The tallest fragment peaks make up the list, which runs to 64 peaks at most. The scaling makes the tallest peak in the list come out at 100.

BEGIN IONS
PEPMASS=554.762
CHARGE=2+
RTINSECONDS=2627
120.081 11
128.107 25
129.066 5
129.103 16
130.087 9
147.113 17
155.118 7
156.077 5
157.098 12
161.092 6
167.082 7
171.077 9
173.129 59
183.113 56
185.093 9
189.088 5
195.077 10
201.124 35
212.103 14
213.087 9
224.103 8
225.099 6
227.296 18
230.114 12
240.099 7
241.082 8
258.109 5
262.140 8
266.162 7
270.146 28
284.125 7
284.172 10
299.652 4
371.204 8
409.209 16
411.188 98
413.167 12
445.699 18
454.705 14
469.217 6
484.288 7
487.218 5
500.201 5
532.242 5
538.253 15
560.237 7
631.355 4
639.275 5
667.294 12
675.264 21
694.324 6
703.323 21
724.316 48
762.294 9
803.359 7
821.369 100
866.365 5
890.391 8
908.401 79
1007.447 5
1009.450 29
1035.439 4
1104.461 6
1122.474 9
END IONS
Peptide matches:
* VTSPGEEFDK | secure, 99%
Mods: none; Chemical formula: C48H73N11O19; Intensity explained: 74%; Bonds covered: 9 of 9; Observed mass: 1107.509 Da
Ion assignments: 120.081 [imm F], 129.103 [y(1)-18], 130.087 [y(1)-17], 147.113 [y(1)], 157.098 [int SP-28], 161.092 [int TS-28], 167.082 [int SP-18], 171.077 [int TS-18], 173.129 [a(2)], 183.113 [b(2)-18], 185.093 [int SP], 189.088 [int TS], 201.124 [b(2)], 262.140 [y(2)], 270.146 [b(3)-18], 284.125 [int PGE], 409.209 [y(3)], 411.188 [y(7)(2+)], 413.167 [int PGEE], 445.699 [y(8)-18(2+)], 454.705 [y(8)(2+)], 538.253 [y(4)], 560.237 [int PGEEF], 667.294 [y(5)], 675.264 [int PGEEFD], 724.316 [y(6)], 803.359 [y(7)-18], 821.369 [y(7)], 890.391 [y(8)-18], 908.401 [y(8)], 1009.450 [y(9)]

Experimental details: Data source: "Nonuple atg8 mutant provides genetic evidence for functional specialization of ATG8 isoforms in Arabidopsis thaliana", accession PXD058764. The analysed material came from Arabidopsis thaliana. The sample: strain: Col-0; material: seedlings, 7-day-old; extract: streptavidin pull-down of biotinylated proteins, on-bead trypsin digest. Proteolysis: trypsin. The measurements used Orbitrap Exploris 480 as the mass spectrometer and HCD for fragmentation.